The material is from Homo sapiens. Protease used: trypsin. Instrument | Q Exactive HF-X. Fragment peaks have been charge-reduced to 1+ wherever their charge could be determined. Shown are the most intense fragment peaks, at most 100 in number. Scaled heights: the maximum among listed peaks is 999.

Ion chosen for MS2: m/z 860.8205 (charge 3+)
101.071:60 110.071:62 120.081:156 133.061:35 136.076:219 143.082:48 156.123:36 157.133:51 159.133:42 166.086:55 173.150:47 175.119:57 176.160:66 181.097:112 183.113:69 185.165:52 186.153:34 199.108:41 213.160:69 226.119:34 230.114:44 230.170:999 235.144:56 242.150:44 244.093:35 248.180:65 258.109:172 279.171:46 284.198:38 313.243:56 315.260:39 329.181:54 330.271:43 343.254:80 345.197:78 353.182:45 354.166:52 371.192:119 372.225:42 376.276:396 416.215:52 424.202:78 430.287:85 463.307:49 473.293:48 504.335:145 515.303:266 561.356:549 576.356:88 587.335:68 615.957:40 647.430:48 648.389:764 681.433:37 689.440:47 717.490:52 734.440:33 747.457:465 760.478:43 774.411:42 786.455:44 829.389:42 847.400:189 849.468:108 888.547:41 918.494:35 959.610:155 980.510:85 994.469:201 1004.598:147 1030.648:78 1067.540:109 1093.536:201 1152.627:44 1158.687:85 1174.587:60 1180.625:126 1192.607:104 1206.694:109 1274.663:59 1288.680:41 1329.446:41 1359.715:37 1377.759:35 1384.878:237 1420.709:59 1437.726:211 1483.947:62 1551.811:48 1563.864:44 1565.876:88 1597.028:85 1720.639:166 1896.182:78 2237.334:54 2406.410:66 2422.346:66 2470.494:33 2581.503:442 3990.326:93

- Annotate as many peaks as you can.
  376.276 y_1 +K[+229.1629], 504.335 y_2 +Q, 561.356 y_3 +G, 648.389 y_4 +S, 747.457 y_5 +V, 959.610 y_7 +VL, 1030.648 y_8 +A, 734.440 b_4, 849.468 b_5 +D, 980.510 b_6 +M, 1067.540 b_7 +S, 1180.625 b_8 +I, 1437.726 b_10 +QE, 1420.709 b_10-NH3, 235.144 a_2, 1152.627 a_8, 284.198 int. LAV, 329.181 int. SIQ, 353.182 int. IQE-H2O, 371.192 int. IQE, 587.335 int. NK[+229.1629]D, 101.071 imm(Q), 136.076 imm(Y), 230.170 whole tag

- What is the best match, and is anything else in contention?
  YVNK[+229.1629]DMSIQELAVLVSGQK[+229.1629]
Confidence in the match: confident, 99%

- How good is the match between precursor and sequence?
  From the calculated m/z, 860.8206, an error of -0.1 ppm follows.

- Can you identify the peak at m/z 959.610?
  m/z 959.610 represents y_7, namely the last 7 residues (VLVSGQK), charge 1+.

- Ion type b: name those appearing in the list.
  b4, b5, b6, b7, b8 and b10.